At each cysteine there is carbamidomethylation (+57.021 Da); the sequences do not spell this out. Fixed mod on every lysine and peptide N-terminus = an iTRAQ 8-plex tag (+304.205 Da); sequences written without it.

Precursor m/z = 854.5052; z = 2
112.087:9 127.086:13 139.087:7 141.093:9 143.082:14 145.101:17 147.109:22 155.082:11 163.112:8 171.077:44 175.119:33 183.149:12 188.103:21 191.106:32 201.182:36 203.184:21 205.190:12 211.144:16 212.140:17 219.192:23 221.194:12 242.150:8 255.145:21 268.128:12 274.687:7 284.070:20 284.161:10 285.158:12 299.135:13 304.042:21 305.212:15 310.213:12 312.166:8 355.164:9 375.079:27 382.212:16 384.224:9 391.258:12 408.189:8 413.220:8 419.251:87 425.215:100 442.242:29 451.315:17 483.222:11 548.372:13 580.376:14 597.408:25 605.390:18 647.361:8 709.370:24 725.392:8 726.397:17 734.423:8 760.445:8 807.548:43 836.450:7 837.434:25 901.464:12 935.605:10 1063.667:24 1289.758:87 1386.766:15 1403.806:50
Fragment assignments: 112.09 R-NH3 immonium, 175.12 y1, 305.21 intact tag, 310.21 PLV internal, 391.26 a1, 419.25 b1, 483.22 PEQQ internal, 580.38 y5-NH3, 597.41 y5, 807.55 y7, 901.46 b5, 935.61 y8, 1063.67 y9, 1289.76 y11, 1403.81 b10-NH3
Proposed sequence: NPEQQPIPLVLR
Confidence: almost certain
Modified residues: only the fixed ones
Elemental formula: C70[13C]7H130N21[15N]O21
Calculated monoisotopic mass: 1706.9986 Da
Bond coverage: 6 of 11
Observed mass: 1706.996 Da
Order not shown by the fragments: P2-E3, P6-I7, P8-L11

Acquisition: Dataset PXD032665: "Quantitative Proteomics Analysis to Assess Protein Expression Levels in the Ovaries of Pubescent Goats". This sample is of Capra hircus origin. Sample details: strain: Anhui white goat; material: ovary; itraq mix: prepubertal and pubertal ovaries. Enzyme: trypsin. Note that the instrument was Q Exactive HF.